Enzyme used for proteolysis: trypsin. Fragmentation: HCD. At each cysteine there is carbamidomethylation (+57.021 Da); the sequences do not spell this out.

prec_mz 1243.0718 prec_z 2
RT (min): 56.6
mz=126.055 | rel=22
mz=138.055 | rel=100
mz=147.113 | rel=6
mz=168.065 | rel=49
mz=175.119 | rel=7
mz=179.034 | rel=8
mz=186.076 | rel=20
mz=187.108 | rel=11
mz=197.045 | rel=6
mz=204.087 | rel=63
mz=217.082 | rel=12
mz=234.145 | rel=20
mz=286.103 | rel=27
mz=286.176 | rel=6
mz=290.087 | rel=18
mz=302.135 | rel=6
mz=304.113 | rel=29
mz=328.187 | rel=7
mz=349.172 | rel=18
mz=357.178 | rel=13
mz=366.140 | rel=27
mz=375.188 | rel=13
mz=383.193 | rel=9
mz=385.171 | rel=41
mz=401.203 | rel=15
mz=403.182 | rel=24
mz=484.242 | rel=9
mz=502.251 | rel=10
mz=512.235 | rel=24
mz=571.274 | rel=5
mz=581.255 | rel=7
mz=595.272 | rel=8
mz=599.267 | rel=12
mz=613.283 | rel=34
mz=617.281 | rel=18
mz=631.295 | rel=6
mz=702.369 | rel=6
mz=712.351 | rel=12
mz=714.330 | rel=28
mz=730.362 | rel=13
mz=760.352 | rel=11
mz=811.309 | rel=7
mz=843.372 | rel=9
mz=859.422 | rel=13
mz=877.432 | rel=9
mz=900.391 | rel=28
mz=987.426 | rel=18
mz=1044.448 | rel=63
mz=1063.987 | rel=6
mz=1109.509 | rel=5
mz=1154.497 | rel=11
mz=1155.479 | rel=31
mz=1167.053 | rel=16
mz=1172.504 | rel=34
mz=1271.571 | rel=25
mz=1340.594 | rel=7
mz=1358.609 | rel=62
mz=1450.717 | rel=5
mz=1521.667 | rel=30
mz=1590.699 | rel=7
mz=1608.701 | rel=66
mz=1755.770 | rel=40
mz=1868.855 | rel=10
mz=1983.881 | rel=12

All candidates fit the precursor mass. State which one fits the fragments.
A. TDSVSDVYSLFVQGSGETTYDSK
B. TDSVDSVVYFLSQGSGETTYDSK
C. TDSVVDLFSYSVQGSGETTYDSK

Answer: C, TDSVVDLFSYSVQGSGETTYDSK. b and y ion matches: 15 for A, 15 for B and 25 for C.

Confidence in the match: 99%
Ions assigned:
147.113: y1
187.108: internal-SV
217.082: b2
234.145: y2
286.103: b3-18
286.176: internal-SVV
302.135: internal-DSV
304.113: b3
328.187: internal-VDL
349.172: y3
375.188: a4
385.171: b4-18
401.203: internal-DSVV
403.182: b4
484.242: b5-18
502.251: b5
512.235: y4
595.272: y5-18
599.267: b6-18
613.283: y5
617.281: b6
702.369: a7
712.351: b7-18
714.330: y6
730.362: b7
843.372: y7
859.422: b8-18
877.432: b8
900.391: y8
987.426: y9
1044.448: y10
1109.509: b10-18
1154.497: y11-18
1155.479: y11-17
1172.504: y11
1271.571: y12
1340.594: y13-18
1358.609: y13
1521.667: y14
1590.699: y15-18
1608.701: y15
1755.770: y16
1868.855: y17
1983.881: y18